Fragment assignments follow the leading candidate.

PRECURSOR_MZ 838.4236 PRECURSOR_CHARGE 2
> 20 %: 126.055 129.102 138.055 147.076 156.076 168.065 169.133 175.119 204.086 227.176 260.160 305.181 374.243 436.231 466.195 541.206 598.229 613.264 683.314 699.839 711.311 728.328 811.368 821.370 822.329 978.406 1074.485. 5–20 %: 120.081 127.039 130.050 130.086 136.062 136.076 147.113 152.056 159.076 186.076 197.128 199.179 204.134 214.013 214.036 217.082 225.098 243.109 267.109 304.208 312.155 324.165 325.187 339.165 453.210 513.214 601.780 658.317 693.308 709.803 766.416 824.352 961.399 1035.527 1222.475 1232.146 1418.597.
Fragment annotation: {"130.050": "y1-17", "147.076": "y1", "260.160": "y2", "324.165": "b3", "453.210": "b4", "601.780": "b10(2+)", "658.317": "b11(2+)", "699.839": "b12-18(2+)", "824.352": "b7", "961.399": "b8", "1074.485": "b9"}
What it could be: {"VSHEENQHLQLTIQ": "99%"}
PTMs: none
Formula: C71H114N22O25
Monoisotopic mass: 1674.8325 Da
Termini: one end was not made by the enzyme

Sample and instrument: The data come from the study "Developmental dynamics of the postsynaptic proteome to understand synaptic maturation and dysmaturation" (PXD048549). Organisms in this study: Callithrix jacchus and Mus musculus. Postsynaptic density purified by differential and sucrose gradient centrifugation; reduction, carboxymethylation, desalting, trypsin digestion; nano-LC C18 250 min gradient on Q Exactive HF-X, positive mode, top-10 data-dependent acquisition, label-free quantification. Experimental condition: health: normal; time: adult; extract: postsynaptic density fraction. For digestion, trypsin was used. Instrument: Q Exactive HF-X; fragmentation: HCD.